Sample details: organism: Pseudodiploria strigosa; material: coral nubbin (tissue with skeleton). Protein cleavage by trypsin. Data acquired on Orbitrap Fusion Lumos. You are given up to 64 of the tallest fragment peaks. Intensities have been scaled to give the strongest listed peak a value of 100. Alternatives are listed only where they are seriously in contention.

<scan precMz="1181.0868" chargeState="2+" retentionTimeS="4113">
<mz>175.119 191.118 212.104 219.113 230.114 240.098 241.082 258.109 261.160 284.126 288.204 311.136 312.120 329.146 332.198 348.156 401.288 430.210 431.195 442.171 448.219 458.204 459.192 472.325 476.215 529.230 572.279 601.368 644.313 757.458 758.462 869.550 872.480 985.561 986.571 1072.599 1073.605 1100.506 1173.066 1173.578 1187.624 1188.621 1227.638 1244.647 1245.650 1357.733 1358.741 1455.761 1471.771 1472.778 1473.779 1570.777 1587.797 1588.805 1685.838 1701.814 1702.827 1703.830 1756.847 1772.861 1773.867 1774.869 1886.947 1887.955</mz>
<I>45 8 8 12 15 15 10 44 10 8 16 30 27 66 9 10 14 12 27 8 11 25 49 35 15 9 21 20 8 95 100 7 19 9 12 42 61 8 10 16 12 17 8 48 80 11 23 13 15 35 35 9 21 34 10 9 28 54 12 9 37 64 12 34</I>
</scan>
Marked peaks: none made
Assignment: not identified
Measured neutral mass: 2360.159 Da